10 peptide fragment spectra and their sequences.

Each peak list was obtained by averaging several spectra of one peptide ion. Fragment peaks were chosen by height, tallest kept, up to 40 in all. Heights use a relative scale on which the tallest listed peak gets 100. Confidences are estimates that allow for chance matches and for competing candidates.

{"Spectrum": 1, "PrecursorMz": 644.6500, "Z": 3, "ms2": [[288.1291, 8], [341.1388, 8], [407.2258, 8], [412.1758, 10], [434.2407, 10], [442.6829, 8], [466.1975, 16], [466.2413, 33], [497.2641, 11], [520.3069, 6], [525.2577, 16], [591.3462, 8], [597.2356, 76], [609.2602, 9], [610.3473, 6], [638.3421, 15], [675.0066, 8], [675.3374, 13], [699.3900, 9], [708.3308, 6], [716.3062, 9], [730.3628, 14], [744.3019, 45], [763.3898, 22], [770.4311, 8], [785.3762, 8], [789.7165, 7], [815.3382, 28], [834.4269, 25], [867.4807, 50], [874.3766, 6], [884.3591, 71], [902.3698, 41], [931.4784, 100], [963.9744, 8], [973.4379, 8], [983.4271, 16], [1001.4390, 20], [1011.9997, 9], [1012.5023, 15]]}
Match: HVGGDMFASVPAGDAILM(+15.99)K
Posterior probability: 99%
Labelled peaks: 407.2258 -> y3; 520.3069 -> y4; 591.3462 -> y5; 763.3898 -> y7; 834.4269 -> y8; 931.4784 -> y9; 466.2413 -> y9^2; 466.1975 -> b5; 597.2356 -> b6; 744.3019 -> b7; 815.3382 -> b8; 902.3698 -> b9; 1001.4390 -> b10; 699.3900 -> y7-CH4SO; 770.4311 -> y8-CH4SO; 867.4807 -> y9-CH4SO; 434.2407 -> y9-CH4SO^2; 884.3591 -> b9-H2O; 442.6829 -> b9-H2O^2; 983.4271 -> b10-H2O; 716.3062 -> a7; 874.3766 -> a9; 973.4379 -> a10; 341.1388 -> internal-PAGD; 412.1758 -> internal-PAGDA; 525.2577 -> internal-PAGDAI

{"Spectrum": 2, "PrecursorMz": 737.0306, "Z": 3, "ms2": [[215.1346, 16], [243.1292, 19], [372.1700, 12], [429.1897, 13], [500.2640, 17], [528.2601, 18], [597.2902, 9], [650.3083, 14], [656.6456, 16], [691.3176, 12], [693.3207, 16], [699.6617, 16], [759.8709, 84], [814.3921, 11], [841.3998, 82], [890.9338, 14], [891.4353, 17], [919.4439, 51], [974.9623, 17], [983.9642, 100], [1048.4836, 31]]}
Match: IEEGVYPLDHLEHDTTNVK
Posterior probability: 90%
Labelled peaks: 814.3921 -> y7; 597.2902 -> y10^2; 759.8709 -> y13^2; 841.3998 -> y14^2; 890.9338 -> y15^2; 919.4439 -> y16^2; 983.9642 -> y17^2; 1048.4836 -> y18^2; 243.1292 -> b2; 372.1700 -> b3; 429.1897 -> b4; 528.2601 -> b5; 691.3176 -> b6; 974.9623 -> y17-H2O^2; 215.1346 -> a2; 500.2640 -> a5; 891.4353 -> y15^2 iso1

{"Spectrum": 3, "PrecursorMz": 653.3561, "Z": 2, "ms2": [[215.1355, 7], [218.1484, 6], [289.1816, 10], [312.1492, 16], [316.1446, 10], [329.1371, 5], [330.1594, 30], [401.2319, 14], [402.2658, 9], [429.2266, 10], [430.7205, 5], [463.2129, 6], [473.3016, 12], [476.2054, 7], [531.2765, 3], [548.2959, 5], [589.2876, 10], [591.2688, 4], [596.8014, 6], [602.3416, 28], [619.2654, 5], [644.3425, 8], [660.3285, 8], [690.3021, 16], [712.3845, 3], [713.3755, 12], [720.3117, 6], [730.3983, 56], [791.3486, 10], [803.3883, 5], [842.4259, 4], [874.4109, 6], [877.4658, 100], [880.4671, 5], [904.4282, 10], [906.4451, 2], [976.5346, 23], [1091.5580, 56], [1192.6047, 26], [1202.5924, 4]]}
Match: ITDVFQEAIAAK
Posterior probability: 99%
Labelled peaks: 218.1484 -> y2; 289.1816 -> y3; 402.2658 -> y4; 473.3016 -> y5; 602.3416 -> y6; 730.3983 -> y7; 877.4658 -> y8; 976.5346 -> y9; 1091.5580 -> y10; 1192.6047 -> y11; 596.8014 -> y11^2; 215.1355 -> b2; 330.1594 -> b3; 429.2266 -> b4; 904.4282 -> b8; 712.3845 -> y7-H2O; 713.3755 -> y7-NH3; 430.7205 -> y8-NH3^2; 312.1492 -> b3-H2O; 401.2319 -> a4; 644.3425 -> parent-H2O^2; 316.1446 -> internal-TDV; 329.1371 -> internal-QEA; 463.2129 -> internal-TDVF; 476.2054 -> internal-FQEA

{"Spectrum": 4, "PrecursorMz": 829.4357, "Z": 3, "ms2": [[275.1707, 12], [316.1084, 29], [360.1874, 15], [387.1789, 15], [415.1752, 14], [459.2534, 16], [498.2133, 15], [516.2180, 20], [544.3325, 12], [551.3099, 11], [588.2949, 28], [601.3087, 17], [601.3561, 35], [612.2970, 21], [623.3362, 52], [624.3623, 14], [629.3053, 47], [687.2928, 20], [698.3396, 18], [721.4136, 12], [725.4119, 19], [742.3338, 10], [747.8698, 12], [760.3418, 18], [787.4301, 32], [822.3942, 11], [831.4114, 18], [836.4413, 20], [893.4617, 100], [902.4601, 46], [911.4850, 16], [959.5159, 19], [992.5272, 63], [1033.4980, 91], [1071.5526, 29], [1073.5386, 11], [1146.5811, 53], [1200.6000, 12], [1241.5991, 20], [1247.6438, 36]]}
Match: IPSVGLGTWQSDPGVVGN(+0.98)AVYAAVK
Posterior probability: 90%
Labelled peaks: 551.3099 -> y5; 721.4136 -> y7; 836.4413 -> y8; 893.4617 -> y9; 992.5272 -> y10; 623.3362 -> y13^2; 624.3623 -> b7; 725.4119 -> b8; 911.4850 -> b9; 1241.5991 -> b12

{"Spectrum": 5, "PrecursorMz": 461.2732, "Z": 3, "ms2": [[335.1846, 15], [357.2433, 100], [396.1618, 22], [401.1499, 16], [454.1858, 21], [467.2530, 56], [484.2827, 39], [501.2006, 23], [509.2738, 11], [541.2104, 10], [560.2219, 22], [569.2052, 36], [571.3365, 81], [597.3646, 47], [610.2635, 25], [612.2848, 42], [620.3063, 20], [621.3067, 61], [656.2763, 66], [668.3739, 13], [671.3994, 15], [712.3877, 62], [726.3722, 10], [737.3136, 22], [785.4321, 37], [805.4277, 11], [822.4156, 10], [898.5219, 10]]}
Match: KLGANLDVDVPIK
Posterior probability: 90%
Labelled peaks: 357.2433 -> y3; 571.3365 -> y5; 785.4321 -> y7; 898.5219 -> y8; 484.2827 -> b5; 597.3646 -> b6; 712.3877 -> b7; 467.2530 -> b5-NH3

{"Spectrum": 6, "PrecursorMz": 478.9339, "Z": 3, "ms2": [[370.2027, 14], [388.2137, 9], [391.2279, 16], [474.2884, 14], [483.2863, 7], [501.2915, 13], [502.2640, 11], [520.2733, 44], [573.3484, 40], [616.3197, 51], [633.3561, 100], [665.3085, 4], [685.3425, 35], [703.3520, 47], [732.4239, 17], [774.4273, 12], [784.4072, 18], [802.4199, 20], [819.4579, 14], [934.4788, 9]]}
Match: KGTTLDSVIEMLK
Posterior probability: 99%
Labelled peaks: 391.2279 -> y3; 520.2733 -> y4; 633.3561 -> y5; 732.4239 -> y6; 819.4579 -> y7; 934.4788 -> y8; 388.2137 -> b4; 501.2915 -> b5; 616.3197 -> b6; 703.3520 -> b7; 802.4199 -> b8; 502.2640 -> y4-H2O; 370.2027 -> b4-H2O; 483.2863 -> b5-H2O; 685.3425 -> b7-H2O; 784.4072 -> b8-H2O; 774.4273 -> a8

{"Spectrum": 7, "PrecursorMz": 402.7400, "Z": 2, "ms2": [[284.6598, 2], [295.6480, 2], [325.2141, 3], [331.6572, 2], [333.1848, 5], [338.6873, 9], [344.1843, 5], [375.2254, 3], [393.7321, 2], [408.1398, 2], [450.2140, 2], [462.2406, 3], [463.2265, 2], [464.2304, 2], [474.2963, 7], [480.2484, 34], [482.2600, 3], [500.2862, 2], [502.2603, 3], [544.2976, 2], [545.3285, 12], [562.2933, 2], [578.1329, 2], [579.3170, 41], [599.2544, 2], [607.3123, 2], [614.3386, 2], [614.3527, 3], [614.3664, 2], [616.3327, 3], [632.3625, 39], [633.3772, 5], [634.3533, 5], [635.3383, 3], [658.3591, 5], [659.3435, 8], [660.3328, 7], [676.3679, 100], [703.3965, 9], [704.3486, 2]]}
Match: KPVFSAR
Posterior probability: 98%
Labelled peaks: 333.1848 -> y3; 480.2484 -> y4; 579.3170 -> y5; 676.3679 -> y6; 338.6873 -> y6^2; 325.2141 -> b3; 462.2406 -> y4-H2O; 463.2265 -> y4-NH3; 562.2933 -> y5-NH3; 658.3591 -> y6-H2O; 659.3435 -> y6-NH3; 393.7321 -> parent-H2O^2; 502.2603 -> internal-PVFSA

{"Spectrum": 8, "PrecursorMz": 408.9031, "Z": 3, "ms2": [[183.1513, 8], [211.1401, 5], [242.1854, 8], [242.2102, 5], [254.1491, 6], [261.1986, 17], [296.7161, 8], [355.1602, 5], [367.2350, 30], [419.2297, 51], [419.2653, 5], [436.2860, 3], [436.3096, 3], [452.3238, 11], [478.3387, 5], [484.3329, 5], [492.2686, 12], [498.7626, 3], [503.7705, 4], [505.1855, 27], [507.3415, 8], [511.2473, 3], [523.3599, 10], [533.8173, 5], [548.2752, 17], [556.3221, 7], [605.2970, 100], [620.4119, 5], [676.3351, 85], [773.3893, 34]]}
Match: IKPLPAGEANSK
Posterior probability: 99%
Labelled peaks: 419.2297 -> y4; 548.2752 -> y5; 605.2970 -> y6; 676.3351 -> y7; 773.3893 -> y8; 492.2686 -> y10^2; 556.3221 -> y11^2; 452.3238 -> b4; 355.1602 -> internal-PAGE

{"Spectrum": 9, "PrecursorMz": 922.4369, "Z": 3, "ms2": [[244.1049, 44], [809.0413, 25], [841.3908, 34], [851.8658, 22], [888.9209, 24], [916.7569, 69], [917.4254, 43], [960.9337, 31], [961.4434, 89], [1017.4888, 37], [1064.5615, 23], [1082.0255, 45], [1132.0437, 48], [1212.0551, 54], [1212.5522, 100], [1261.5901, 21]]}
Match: GWVC(+57.02)TQIFEGHSHYVMQVTFNPK
Posterior probability: 90%
Labelled peaks: 960.9337 -> y16^2; 1017.4888 -> y17^2; 1132.0437 -> y19^2; 1212.0551 -> y20^2; 841.3908 -> y21^3; 244.1049 -> b2; 851.8658 -> b14^2; 916.7569 -> parent-NH3^3; 1212.5522 -> y20^2 iso1

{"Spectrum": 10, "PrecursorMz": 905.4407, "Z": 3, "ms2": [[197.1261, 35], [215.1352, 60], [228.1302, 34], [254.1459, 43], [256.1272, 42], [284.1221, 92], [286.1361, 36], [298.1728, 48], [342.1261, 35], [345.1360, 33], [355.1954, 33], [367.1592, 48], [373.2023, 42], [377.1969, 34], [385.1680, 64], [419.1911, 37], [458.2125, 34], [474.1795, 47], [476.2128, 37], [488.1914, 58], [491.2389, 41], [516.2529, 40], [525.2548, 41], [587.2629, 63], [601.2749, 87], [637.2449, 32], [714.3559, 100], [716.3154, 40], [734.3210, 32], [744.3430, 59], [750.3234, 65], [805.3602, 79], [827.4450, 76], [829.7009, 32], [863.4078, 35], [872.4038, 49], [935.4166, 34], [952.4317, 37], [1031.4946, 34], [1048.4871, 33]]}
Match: LGDSDLLISEVTLGTM(+15.99)TFGEQNTEK
Posterior probability: 90%
Labelled peaks: 377.1969 -> y3; 491.2389 -> y4; 805.3602 -> y7; 952.4317 -> y8; 286.1361 -> b3; 488.1914 -> b5; 601.2749 -> b6; 714.3559 -> b7; 827.4450 -> b8; 1048.4871 -> y19-H2O^2; 345.1360 -> internal-NTE; 373.2023 -> internal-TLGT; 419.1911 -> internal-LGTM(+15.99)

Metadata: Sample organism: Zea mays. The fragments were produced by CID.